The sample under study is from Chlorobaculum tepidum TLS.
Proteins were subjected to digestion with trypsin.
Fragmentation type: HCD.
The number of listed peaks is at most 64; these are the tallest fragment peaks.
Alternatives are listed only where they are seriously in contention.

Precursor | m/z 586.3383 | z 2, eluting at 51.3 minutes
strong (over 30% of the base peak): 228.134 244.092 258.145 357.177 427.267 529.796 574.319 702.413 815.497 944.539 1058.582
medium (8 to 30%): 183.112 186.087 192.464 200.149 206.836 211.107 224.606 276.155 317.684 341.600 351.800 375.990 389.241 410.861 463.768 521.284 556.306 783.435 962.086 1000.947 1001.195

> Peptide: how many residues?
10 residues in total.

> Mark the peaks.
int. GQ = 186.087, b2-NH3 = 211.107, b2 = 228.134, int. NE = 244.092, y2-H2O = 258.145, y2 = 276.155, b3 = 357.177, y3 = 389.241, int. IKGQ = 427.267, y8-H2O^2 = 463.768, y9-NH3^2 = 521.284, y9^2 = 529.796, y5-H2O = 556.306, y5 = 574.319, y6 = 702.413, b7 = 783.435, y7 = 815.497, y8 = 944.539, y9 = 1058.582

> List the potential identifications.
  INEIKGQIEK, probability 99%

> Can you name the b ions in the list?
b2, b3 and b7.